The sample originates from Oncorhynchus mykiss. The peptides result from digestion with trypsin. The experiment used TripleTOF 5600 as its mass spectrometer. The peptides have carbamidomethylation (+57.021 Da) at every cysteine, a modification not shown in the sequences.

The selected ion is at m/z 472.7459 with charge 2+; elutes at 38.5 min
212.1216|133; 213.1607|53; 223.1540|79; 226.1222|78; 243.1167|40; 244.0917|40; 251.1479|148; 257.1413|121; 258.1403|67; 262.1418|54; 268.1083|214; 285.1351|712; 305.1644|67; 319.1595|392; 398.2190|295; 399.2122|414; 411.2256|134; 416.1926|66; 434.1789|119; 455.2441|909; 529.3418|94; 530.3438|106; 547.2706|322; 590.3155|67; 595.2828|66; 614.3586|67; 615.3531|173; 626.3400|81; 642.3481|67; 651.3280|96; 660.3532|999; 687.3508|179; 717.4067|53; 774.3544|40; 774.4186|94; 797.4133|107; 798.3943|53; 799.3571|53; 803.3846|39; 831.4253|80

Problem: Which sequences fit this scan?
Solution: FHLLDGDK
Estimated probability: 99%

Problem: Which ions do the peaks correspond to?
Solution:
- y6, 660.35
- b2, 285.14
- y7(2+), 399.21
- y3, 319.16
- y5, 547.27
- b3, 398.22
- a2, 257.14
- y7, 797.41
- b5, 626.34
- y6-18, 642.35
- y2, 262.14

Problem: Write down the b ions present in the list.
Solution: b2, b3 and b5.

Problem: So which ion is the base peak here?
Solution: m/z 660.3532 is due to y6, that is, the last 6 residues (LLDGDK), charge 1+.